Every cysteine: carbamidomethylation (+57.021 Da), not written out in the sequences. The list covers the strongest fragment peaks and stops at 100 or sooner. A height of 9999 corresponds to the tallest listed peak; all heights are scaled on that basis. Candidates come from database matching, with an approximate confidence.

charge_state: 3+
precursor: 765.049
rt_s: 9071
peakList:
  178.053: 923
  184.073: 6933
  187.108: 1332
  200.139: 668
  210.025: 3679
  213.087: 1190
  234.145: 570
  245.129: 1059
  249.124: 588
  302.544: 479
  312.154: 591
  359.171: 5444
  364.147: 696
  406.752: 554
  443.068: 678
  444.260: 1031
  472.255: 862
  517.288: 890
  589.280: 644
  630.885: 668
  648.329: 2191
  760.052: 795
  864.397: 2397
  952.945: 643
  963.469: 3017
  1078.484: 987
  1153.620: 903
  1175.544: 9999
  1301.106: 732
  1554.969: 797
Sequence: GIFTDIPFNIPDVSEMGVWR
Assignment confidence: very likely
Theoretical neutral mass: 2292.1249 Da; Matched intensity: 52%; Backbone bonds with an ion: 6 of 19; Protein match: Complement C4 (LOC106573398, A0ABM3EVL7); Observed mass: 2292.125 Da; Termini: one end was not made by the enzyme; Order not shown by the fragments: G1-I10, S14-E15, G17-R20
Peak identities: 1175.544 (y10) | 359.171 (PFN internal) | 963.469 (y8) | 864.397 (y7) | 648.329 (y5) | 1078.484 (y9) | 517.288 (y4) | 472.255 (IPFN internal) | 364.147 (FTD internal) | 312.154 (PDV internal)

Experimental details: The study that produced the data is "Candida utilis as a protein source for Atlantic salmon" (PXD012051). The analysed material came from Salmo salar. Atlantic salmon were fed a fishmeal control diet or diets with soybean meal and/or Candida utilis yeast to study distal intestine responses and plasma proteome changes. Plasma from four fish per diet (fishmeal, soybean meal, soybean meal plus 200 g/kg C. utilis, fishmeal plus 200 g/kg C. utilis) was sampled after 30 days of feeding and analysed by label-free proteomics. Conditions of this sample: material: blood plasma. The peptides result from digestion with trypsin. Source instrument: Q Exactive.